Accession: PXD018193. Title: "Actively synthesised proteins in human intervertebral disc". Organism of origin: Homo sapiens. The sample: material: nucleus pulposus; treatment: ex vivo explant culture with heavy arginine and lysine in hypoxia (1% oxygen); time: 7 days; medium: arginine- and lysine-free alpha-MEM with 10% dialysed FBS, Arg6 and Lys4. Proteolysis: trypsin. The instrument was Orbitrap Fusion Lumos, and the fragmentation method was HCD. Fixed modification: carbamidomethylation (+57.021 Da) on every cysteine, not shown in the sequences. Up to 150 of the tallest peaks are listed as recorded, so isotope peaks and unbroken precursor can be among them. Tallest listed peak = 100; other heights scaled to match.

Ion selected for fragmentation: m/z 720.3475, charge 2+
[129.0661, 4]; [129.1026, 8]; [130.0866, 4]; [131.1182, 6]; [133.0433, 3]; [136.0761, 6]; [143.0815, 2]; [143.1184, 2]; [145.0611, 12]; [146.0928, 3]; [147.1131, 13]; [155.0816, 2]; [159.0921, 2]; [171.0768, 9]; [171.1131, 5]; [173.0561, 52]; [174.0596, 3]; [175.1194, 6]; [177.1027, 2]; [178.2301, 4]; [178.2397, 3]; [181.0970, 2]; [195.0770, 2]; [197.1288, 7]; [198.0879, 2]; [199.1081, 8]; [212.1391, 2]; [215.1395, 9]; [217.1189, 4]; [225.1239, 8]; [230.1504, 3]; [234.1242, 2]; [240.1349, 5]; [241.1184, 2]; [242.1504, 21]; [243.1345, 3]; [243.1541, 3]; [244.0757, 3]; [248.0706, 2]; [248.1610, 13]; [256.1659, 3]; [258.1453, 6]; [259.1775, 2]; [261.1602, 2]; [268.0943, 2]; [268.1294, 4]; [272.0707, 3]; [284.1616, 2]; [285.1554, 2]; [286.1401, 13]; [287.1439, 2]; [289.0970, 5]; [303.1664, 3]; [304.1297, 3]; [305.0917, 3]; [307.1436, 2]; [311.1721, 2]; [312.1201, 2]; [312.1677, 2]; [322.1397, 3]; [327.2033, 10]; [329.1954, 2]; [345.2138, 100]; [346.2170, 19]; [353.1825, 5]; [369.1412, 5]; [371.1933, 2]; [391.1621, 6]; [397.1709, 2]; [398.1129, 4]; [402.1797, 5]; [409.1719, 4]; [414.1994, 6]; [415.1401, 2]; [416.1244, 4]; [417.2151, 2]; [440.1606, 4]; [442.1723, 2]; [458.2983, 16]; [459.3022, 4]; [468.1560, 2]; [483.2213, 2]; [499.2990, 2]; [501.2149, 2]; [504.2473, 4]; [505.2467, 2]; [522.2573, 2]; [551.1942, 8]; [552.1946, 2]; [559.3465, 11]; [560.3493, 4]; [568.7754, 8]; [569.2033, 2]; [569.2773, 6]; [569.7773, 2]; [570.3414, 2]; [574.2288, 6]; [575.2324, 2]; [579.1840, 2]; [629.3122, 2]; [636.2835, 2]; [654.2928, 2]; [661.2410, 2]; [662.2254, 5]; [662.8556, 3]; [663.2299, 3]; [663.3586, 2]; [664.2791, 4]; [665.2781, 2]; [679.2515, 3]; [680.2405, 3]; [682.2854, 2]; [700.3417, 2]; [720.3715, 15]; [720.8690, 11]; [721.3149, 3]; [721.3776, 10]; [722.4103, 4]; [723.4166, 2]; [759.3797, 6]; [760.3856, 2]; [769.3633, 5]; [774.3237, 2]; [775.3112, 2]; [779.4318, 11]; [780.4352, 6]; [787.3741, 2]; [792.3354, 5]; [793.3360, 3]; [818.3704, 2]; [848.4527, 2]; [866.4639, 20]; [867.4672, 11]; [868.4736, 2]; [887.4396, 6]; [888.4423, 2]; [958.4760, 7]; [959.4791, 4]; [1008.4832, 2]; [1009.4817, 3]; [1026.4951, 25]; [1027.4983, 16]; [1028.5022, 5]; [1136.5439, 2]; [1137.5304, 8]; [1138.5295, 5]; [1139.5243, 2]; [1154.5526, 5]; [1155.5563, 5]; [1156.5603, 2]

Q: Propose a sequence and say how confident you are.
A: {"[+43.0058]-EIQCSGYTLPTK": 0.90}

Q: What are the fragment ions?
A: 129.1026: y1-H2O; 130.0866: y1-NH3; 133.0433: imm. C(cam); 136.0761: imm. Y; 145.0611: a1; 147.1131: y1; 171.1131: PT-CO internal; 173.0561: b1; 174.0596: b1 isotope; 181.0970: PT-H2O internal; 197.1288: TL-H2O internal; 199.1081: PT internal; 215.1395: TL internal; 230.1504: y2-H2O; 242.1504: IQ internal; 243.1541: IQ internal isotope; 248.0706: CS internal; 248.1610: y2; 258.1453: a2; 268.1294: b2-H2O; 286.1401: b2; 287.1439: b2 isotope; 289.0970: QC internal; 304.1297: GYT-H2O internal; 305.0917: CSG internal; 322.1397: GYT internal; 327.2033: y3-H2O; 345.2138: y3; 346.2170: y3 isotope; 397.1709: b3-NH3; 402.1797: IQC internal; 409.1719: SGYT internal; 414.1994: b3; 458.2983: y4; 459.3022: y4 isotope; 468.1560: CSGY internal; 559.3465: y5; 560.3493: y5 isotope; 568.7754: y10-H2O^2; 569.2773: y10-H2O^2 isotope; 569.7773: y10-H2O^2 2nd isotope; 574.2288: b4; 575.2324: b4 isotope; 722.4103: y6; 723.4166: y6 isotope; 779.4318: y7; 780.4352: y7 isotope; 848.4527: y8-H2O; 866.4639: y8; 867.4672: y8 isotope; 868.4736: y8 2nd isotope; 1008.4832: y9-H2O; 1026.4951: y9; 1027.4983: y9 isotope; 1028.5022: y9 2nd isotope; 1136.5439: y10-H2O; 1137.5304: y10-NH3; 1138.5295: y10-NH3 isotope; 1139.5243: y10-NH3 2nd isotope; 1154.5526: y10; 1155.5563: y10 isotope; 1156.5603: y10 2nd isotope